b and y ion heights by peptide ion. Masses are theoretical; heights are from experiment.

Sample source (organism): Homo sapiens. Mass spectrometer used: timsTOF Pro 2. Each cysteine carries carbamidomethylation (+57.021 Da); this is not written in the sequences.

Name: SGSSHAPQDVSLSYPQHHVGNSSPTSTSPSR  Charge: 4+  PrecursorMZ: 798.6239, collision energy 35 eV
{359.204, 35} (y3)
{416.712, 86} (y8(2+))
{434.183, 9} (b9(2+))
{456.184, 88} (b5)
{483.717, 88} (b10(2+))
{527.221, 23} (b6)
{527.233, 65} (b11(2+))
{547.283, 29} (y5)
{583.775, 100} (b12(2+))
{624.274, 56} (b7)
{634.315, 47} (y6)
{735.363, 21} (y7)
{752.332, 28} (b8)
{832.416, 46} (y8)
{839.898, 48} (y16(2+))
{867.359, 32} (b9)
{888.425, 59} (y17(2+))
{889.908, 56} (b17(2+))
{966.428, 37} (b10)
{1013.472, 56} (y19(2+))
{1070.014, 72} (y20(2+))
{1093.504, 30} (b21(2+))
{1113.530, 46} (y21(2+))
{1163.065, 26} (y22(2+))
{1177.544, 26} (y12)
{1180.536, 35} (b23(2+))
{1276.613, 23} (y13)

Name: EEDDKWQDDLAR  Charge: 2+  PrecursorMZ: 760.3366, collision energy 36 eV
{359.240, 57} (y3)
{474.267, 68} (y4)
{489.146, 42} (b4)
{589.294, 45} (y5)
{617.241, 58} (b5)
{717.353, 100} (y6)
{803.321, 23} (b6)
{903.432, 75} (y7)
{1031.527, 32} (y8)
{1046.406, 60} (b8)
{1146.554, 43} (y9)
{1161.433, 29} (b9)
{1261.581, 34} (y10)

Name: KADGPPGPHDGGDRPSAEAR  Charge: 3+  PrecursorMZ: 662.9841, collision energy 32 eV
{246.156, 100} (y2)
{372.188, 52} (b4)
{508.249, 51} (y10(2+))
{566.293, 23} (b6)
{601.265, 47} (b13(2+))
{630.321, 49} (y6)
{711.329, 45} (y14(2+))
{759.856, 94} (y15(2+))
{771.358, 30} (b16(2+))
{808.382, 42} (y16(2+))
{836.893, 69} (y17(2+))
{894.406, 40} (y18(2+))
{1015.492, 62} (y10)

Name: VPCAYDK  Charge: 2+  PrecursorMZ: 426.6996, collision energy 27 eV
{262.140, 96} (y2)
{425.203, 48} (y3)
{496.240, 100} (y4)
{656.271, 52} (y5)
{753.324, 15} (y6)

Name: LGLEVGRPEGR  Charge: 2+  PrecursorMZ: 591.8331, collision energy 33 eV
{232.140, 79} (y2)
{413.239, 61} (b4)
{458.236, 92} (y4)
{512.308, 51} (b5)
{671.358, 100} (y6)
{725.430, 75} (b7)
{822.483, 48} (b8)
{899.469, 37} (y8)
{951.526, 83} (b9)
{1008.547, 52} (b10)